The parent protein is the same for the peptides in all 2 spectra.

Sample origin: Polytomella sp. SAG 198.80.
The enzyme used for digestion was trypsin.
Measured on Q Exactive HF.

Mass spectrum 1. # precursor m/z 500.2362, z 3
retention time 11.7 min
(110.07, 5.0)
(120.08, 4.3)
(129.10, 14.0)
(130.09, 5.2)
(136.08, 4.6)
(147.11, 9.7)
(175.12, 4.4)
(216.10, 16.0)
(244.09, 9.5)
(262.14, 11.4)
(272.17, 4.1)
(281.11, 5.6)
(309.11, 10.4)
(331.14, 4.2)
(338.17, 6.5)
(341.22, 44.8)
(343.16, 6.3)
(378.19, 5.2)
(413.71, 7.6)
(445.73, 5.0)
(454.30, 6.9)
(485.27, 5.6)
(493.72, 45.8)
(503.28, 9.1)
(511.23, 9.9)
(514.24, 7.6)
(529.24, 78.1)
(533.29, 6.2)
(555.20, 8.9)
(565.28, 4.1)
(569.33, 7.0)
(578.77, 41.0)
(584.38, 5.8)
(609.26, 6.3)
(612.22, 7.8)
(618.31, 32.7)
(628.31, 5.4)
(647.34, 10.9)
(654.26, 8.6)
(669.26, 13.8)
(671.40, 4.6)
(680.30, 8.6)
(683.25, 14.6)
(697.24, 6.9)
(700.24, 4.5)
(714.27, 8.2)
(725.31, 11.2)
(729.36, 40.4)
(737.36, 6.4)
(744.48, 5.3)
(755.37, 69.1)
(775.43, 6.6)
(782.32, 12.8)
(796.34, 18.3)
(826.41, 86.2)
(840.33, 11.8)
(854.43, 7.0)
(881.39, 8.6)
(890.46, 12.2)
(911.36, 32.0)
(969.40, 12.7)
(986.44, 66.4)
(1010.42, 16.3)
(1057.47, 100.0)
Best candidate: NEVVAC[Carbamidomethyl]AHDQLDK
Confidence: high, 99%
Not ruled out: none close
Fragment ions:
(110.07, 5.0) = imm H
(120.08, 4.3) = none
(129.10, 14.0) = y_1-H2O
(130.09, 5.2) = y_1-NH3
(136.08, 4.6) = none
(147.11, 9.7) = y_1
(175.12, 4.4) = none
(216.10, 16.0) = a_2
(244.09, 9.5) = b_2
(262.14, 11.4) = y_2
(272.17, 4.1) = none
(281.11, 5.6) = none
(309.11, 10.4) = none
(331.14, 4.2) = VAC[Carbamidomethyl] internal
(338.17, 6.5) = none
(341.22, 44.8) = none
(343.16, 6.3) = b_3
(378.19, 5.2) = y_6 2+
(413.71, 7.6) = y_7 2+
(445.73, 5.0) = none
(454.30, 6.9) = none
(485.27, 5.6) = y_4-H2O
(493.72, 45.8) = y_8 2+
(503.28, 9.1) = y_4
(511.23, 9.9) = none
(514.24, 7.6) = none
(529.24, 78.1) = y_9 2+
(533.29, 6.2) = none
(555.20, 8.9) = none
(565.28, 4.1) = none
(569.33, 7.0) = none
(578.77, 41.0) = y_10 2+
(584.38, 5.8) = none
(609.26, 6.3) = none
(612.22, 7.8) = none
(618.31, 32.7) = y_5
(628.31, 5.4) = y_11 2+
(647.34, 10.9) = none
(654.26, 8.6) = none
(669.26, 13.8) = none
(671.40, 4.6) = none
(680.30, 8.6) = none
(683.25, 14.6) = none
(697.24, 6.9) = none
(700.24, 4.5) = none
(714.27, 8.2) = none
(725.31, 11.2) = none
(729.36, 40.4) = none
(737.36, 6.4) = y_6-H2O
(744.48, 5.3) = none
(755.37, 69.1) = y_6
(775.43, 6.6) = none
(782.32, 12.8) = none
(796.34, 18.3) = none
(826.41, 86.2) = y_7
(840.33, 11.8) = none
(854.43, 7.0) = none
(881.39, 8.6) = b_8
(890.46, 12.2) = none
(911.36, 32.0) = none
(969.40, 12.7) = y_8-NH3
(986.44, 66.4) = y_8
(1010.42, 16.3) = none
(1057.47, 100.0) = y_9

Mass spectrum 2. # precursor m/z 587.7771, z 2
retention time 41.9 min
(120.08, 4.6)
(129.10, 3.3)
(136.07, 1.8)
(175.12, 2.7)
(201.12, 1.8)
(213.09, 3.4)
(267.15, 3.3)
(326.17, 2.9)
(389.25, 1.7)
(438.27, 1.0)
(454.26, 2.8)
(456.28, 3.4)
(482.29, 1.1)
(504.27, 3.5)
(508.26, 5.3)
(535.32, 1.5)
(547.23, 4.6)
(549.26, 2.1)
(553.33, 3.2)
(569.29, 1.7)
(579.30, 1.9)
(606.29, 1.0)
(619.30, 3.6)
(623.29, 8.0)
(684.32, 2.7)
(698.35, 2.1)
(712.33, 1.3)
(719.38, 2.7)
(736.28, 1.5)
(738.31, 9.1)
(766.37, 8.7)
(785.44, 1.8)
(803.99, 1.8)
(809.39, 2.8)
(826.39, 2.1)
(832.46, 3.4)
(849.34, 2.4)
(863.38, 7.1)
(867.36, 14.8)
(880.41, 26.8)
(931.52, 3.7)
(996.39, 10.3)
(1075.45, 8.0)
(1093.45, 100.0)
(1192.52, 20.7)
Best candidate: FFNFDDITR
Confidence: high, 99%
Not ruled out: none close
Fragment ions:
(120.08, 4.6) = imm F
(129.10, 3.3) = none
(136.07, 1.8) = none
(175.12, 2.7) = y_1
(201.12, 1.8) = none
(213.09, 3.4) = none
(267.15, 3.3) = a_2
(326.17, 2.9) = none
(389.25, 1.7) = y_3
(438.27, 1.0) = none
(454.26, 2.8) = none
(456.28, 3.4) = none
(482.29, 1.1) = none
(504.27, 3.5) = y_4
(508.26, 5.3) = none
(535.32, 1.5) = none
(547.23, 4.6) = none
(549.26, 2.1) = none
(553.33, 3.2) = none
(569.29, 1.7) = none
(579.30, 1.9) = none
(606.29, 1.0) = none
(619.30, 3.6) = y_5
(623.29, 8.0) = none
(684.32, 2.7) = none
(698.35, 2.1) = none
(712.33, 1.3) = none
(719.38, 2.7) = none
(736.28, 1.5) = none
(738.31, 9.1) = none
(766.37, 8.7) = y_6
(785.44, 1.8) = none
(803.99, 1.8) = none
(809.39, 2.8) = none
(826.39, 2.1) = none
(832.46, 3.4) = none
(849.34, 2.4) = none
(863.38, 7.1) = y_7-NH3
(867.36, 14.8) = none
(880.41, 26.8) = y_7
(931.52, 3.7) = none
(996.39, 10.3) = none
(1075.45, 8.0) = none
(1093.45, 100.0) = none
(1192.52, 20.7) = none

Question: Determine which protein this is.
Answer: Uncharacterized protein (PPAR00522_LOCUS17192, A0A7S0VAJ5, Polytomella parva).

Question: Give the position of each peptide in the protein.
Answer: FFNFDDITR (97-105), NEVVACAHDQLDK (457-469).

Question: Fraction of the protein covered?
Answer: That is 22 of 631 residues, so 3%.